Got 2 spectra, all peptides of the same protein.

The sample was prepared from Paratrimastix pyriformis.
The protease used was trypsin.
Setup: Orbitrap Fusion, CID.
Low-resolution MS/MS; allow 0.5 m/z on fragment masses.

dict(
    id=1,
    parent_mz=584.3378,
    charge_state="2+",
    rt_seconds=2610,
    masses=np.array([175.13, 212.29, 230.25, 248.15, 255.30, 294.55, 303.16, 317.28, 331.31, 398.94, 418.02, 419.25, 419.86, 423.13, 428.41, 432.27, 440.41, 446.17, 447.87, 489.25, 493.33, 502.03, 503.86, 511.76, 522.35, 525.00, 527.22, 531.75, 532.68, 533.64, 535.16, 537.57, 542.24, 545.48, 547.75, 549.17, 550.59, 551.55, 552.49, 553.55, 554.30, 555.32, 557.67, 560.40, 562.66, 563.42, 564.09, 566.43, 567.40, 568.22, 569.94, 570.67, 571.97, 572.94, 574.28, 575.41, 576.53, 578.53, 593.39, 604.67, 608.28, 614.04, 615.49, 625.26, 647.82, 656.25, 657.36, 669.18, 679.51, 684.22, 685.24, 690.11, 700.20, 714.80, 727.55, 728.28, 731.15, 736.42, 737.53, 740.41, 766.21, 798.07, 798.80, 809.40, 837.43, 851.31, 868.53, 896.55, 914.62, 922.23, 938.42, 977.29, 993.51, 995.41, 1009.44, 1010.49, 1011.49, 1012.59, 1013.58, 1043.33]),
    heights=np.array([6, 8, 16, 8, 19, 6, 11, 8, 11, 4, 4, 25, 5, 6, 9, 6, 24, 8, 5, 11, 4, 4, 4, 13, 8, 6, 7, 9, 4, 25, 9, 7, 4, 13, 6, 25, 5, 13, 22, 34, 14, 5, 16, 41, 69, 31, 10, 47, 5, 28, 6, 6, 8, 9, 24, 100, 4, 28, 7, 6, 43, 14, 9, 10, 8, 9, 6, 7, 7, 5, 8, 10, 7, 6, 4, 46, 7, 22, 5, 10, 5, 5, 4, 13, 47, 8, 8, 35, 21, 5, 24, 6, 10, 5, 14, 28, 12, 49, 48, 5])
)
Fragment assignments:
175.13	y1
440.41	y4
608.28	y6
679.51	y7
736.42	y8
837.43	y9
419.25	y9++
331.31	b1
432.27	b2
489.25	b3
560.40	b4
728.28	b6
896.55	b8
993.51	b9
542.24	b4-H2O
303.16	a1
575.41	precursor-H2O++
737.53	y8 isotope
Peptide call: [+229.1629]-TTGAPAPAPR
Match confidence: 99%

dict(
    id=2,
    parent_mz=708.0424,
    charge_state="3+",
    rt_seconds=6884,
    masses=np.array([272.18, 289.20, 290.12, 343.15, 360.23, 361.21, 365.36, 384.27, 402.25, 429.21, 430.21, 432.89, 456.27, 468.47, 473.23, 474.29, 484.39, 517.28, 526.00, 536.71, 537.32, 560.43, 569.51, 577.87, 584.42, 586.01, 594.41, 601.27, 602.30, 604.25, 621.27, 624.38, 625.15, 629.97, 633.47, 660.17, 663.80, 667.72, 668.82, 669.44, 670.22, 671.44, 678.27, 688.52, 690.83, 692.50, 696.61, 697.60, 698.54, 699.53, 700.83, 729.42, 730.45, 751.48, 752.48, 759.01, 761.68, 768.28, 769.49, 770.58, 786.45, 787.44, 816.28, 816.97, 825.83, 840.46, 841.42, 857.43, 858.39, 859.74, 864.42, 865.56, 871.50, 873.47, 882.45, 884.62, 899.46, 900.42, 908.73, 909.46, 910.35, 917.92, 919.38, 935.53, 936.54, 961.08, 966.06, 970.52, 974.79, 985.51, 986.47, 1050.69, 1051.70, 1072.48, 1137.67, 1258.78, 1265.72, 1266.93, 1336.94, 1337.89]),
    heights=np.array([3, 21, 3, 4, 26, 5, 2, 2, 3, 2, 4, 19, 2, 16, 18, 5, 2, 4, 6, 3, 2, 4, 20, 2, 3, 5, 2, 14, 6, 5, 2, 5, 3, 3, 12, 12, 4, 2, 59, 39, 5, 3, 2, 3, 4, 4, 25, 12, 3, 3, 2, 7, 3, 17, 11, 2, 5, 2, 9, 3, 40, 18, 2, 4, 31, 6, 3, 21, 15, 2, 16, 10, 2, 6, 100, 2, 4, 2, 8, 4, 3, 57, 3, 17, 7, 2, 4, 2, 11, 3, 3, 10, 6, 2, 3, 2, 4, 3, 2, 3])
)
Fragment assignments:
289.20	y2
360.23	y3
473.23	y4
601.27	y5
729.42	y6
786.45	y7
857.43	y8
985.51	y9
1072.48	y10
629.97	y12++
430.21	b2
517.28	b3
604.25	b4
751.48	b5
864.42	b6
432.89	b6++
935.53	b7
468.47	b7++
1050.69	b8
1137.67	b9
569.51	b9++
1265.72	b10
633.47	b10++
668.82	b11++
825.83	b14++
882.45	b15++
917.92	b16++
974.79	b17++
272.18	y2-NH3
343.15	y3-NH3
840.46	y8-NH3
402.25	a2
361.21	y3 isotope
474.29	y4 isotope
602.30	y5 isotope
730.45	y6 isotope
787.44	y7 isotope
841.42	y8-NH3 isotope
865.56	b6 isotope
936.54	b7 isotope
1051.70	b8 isotope
Peptide call: [+229.1629]-SLSSFLADSQAGQQLANR
Match confidence: 99%

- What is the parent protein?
  Hyaluronan/mRNA-binding protein domain-containing protein (PAPYR_10430, A0ABQ8U5Z8).

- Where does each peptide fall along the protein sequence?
  SLSSFLADSQAGQQLANR (210-227), TTGAPAPAPR (250-259).

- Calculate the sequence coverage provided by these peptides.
  The coverage comes to 28 of 308 residues, or 9%.